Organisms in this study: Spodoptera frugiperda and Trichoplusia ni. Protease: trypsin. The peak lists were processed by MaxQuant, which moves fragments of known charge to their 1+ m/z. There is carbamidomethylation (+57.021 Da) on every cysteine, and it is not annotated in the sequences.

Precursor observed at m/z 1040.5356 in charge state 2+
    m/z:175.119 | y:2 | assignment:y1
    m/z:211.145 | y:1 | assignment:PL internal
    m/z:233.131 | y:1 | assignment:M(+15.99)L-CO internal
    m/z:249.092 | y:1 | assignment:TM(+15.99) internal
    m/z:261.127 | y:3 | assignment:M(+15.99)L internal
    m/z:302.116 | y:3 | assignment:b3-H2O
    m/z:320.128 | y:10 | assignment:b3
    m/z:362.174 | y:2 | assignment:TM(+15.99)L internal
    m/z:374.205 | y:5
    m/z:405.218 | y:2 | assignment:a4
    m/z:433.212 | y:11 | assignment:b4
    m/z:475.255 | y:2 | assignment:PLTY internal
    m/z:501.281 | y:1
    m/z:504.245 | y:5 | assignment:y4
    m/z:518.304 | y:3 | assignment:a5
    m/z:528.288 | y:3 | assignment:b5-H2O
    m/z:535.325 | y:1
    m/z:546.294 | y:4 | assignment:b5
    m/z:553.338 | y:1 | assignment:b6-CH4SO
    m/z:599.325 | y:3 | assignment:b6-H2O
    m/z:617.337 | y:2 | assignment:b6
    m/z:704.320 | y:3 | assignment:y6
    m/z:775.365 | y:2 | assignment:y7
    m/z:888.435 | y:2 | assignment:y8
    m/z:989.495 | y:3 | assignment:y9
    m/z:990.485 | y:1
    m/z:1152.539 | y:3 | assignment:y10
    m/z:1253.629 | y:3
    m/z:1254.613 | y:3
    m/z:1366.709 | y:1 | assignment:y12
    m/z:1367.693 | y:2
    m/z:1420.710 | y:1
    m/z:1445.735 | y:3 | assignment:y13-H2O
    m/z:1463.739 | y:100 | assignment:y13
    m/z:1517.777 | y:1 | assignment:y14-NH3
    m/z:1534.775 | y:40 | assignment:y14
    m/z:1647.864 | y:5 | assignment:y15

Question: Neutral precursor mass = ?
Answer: The m/z less the proton mass (1.00728), all multiplied by 2, is 2079.057 Da.

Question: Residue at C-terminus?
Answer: Arginine (R)

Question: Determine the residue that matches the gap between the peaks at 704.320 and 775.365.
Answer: The separation is 71.045, consistent with alanine (A) at residue mass 71.037.

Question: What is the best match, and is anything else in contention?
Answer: ATM(+15.99)LLAPLTYTLAAEEAER, 99%